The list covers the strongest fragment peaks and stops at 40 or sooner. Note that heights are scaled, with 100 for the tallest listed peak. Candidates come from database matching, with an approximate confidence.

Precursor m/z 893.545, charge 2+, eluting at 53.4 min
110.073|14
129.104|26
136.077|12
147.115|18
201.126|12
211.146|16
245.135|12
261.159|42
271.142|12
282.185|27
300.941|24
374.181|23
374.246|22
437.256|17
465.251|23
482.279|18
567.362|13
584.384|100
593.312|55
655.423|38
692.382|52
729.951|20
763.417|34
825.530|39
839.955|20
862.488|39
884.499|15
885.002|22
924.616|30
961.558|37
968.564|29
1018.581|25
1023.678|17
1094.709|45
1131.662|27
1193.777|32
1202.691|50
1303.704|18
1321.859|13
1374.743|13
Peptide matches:
1) LVDHQVAVVGIAPLLNK | 99%
Calculated monoisotopic mass: 1785.0513 Da
Intensity explained: 71%
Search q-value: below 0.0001
Neutral mass: 1785.075 Da
Ion assignments: 147.115 -> y1 | 261.159 -> y2 | 374.246 -> y3 | 584.384 -> y5 | 655.423 -> y6 | 825.530 -> y8 | 1023.678 -> y10 | 1094.709 -> y11 | 1193.777 -> y12 | 729.951 -> y14 2+ | 465.251 -> b4 | 593.312 -> b5 | 692.382 -> b6 | 763.417 -> b7 | 862.488 -> b8 | 961.558 -> b9 | 1018.581 -> b10 | 1131.662 -> b11 | 129.104 -> y1-H2O | 567.362 -> y5-NH3 | 437.256 -> a4 | 211.146 -> int(PL) | 282.185 -> int(IAP) | 110.073 -> H immonium

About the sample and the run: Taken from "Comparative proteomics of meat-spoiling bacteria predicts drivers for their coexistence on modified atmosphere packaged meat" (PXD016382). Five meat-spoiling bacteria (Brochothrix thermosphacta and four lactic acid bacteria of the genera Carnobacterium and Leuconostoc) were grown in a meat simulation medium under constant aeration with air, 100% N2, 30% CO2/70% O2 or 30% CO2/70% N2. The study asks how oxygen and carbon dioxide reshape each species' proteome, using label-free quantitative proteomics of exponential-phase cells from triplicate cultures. Recorded for this sample: material: bacterial cells; medium: meat simulation medium; time: exponential growth phase. Cleavage enzyme: trypsin. How were the spectra acquired? On Q Exactive HF-X, using HCD.